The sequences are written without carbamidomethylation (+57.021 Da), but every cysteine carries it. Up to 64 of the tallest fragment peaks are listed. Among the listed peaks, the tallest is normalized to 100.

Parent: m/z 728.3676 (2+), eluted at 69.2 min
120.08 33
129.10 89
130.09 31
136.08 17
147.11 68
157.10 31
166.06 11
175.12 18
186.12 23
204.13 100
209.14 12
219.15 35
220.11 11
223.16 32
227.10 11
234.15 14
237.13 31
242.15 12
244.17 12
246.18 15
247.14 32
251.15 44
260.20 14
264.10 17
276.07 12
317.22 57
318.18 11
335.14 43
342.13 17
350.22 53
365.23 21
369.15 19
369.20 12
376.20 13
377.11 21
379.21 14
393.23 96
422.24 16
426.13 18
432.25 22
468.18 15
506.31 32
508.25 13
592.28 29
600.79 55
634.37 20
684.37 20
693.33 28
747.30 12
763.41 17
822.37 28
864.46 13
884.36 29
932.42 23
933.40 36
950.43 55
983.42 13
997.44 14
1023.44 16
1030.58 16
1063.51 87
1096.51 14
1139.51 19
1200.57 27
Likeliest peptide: [+43.0058]-IVHLQETCDLGK - 99%
Elemental formula: C61H102N18O21S | Calculated monoisotopic mass: 1454.7188 Da | Precursor mass error: +1.3 ppm | Source protein: Neurolysin, mitochondrial (NLN, Q9BYT8) | Protein's organism: Homo sapiens
Fragment assignments:
120.08 33 ?
129.10 89 a1
130.09 31 y1-NH3
136.08 17 ?
147.11 68 y1
157.10 31 b1
166.06 11 ?
175.12 18 ?
186.12 23 y2-H2O
204.13 100 y2
209.14 12 internal VH-CO
219.15 35 ?
220.11 11 ?
223.16 32 internal HL-CO
227.10 11 ?
234.15 14 ?
237.13 31 internal VH
242.15 12 internal LQ
244.17 12 ?
246.18 15 ?
247.14 32 ?
251.15 44 internal HL
260.20 14 ?
264.10 17 ?
276.07 12 internal CD
317.22 57 y3
318.18 11 ?
335.14 43 ?
342.13 17 ?
350.22 53 internal VHL
365.23 21 a3
369.15 19 ?
369.20 12 ?
376.20 13 ?
377.11 21 internal TCD
379.21 14 internal HLQ
393.23 96 b3
422.24 16 ?
426.13 18 ?
432.25 22 y4
468.18 15 ?
506.31 32 b4
508.25 13 internal HLQE
592.28 29 y5
600.79 55 y10++
634.37 20 b5
684.37 20 ?
693.33 28 y6
747.30 12 ?
763.41 17 b6
822.37 28 y7
864.46 13 b7
884.36 29 ?
932.42 23 y8-H2O
933.40 36 y8-NH3
950.43 55 y8
983.42 13 ?
997.44 14 ?
1023.44 16 ?
1030.58 16 ?
1063.51 87 y9
1096.51 14 ?
1139.51 19 b9
1200.57 27 y10

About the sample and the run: The sample was taken from Homo sapiens. Recorded for this sample: clinical group: histologically normal; time: fetal; material: brain; extract: basic reversed-phase peptide fractionation; method: basic reversed-phase fractionation, LTQ Orbitrap Elite; fraction: 03. Protease used: trypsin. Spectra were acquired by HCD fragmentation.